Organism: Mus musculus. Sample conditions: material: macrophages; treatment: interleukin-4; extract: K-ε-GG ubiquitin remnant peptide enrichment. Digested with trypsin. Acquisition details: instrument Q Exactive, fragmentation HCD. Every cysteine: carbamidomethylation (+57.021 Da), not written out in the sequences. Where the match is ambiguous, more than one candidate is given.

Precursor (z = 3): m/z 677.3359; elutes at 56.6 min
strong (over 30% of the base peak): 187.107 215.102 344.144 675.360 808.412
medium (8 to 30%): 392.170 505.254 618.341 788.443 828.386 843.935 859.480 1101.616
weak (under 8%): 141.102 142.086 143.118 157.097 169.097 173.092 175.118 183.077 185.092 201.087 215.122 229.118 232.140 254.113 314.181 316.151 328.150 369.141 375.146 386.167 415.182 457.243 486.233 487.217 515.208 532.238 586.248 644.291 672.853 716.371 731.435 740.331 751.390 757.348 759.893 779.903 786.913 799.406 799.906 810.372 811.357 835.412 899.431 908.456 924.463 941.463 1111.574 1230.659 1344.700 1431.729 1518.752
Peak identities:
187.107  a2
675.360  y6
808.412  y14^2+
215.102  b2
344.144  b3
859.480  y8
788.443  y7
505.254  y4
392.170  y3
843.935  y15^2+
618.341  y5
1101.616  y9
415.182  b4
515.208  int. PSSNE
232.140  y2
799.906  y14-NH3^2+
757.348  int. PSSNEK[GG]
201.087  int. EA
169.097  int. AP
1230.659  y10
799.406  y14-H2O^2+
716.371  y12^2+
173.092  int. EA-CO
175.118  y1
908.456  y16^2+
1344.700  y11
759.893  y13^2+
386.167  int. PSSN
183.077  int. EA-H2O
185.092  int. PS
375.146  y3-NH3
229.118  int. VE
835.412  y15-NH3^2+
316.151  a3
672.853  y11^2+
1431.729  y12
141.102  int. AP-CO
314.181  int. K[GG]A
157.097  int. PS-CO
Hits: {"DVEAPSSNEK[GG]ALGLLCGR": "99%"}
Modified residues: a diglycine remnant of ubiquitin on K10; Elemental formula: C83H140N26O31S; Precursor error: -2.0 ppm; Intensity explained: 88%; Cleavages seen: 16 of 17; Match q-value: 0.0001; Residues the ladder does not order: D1-V2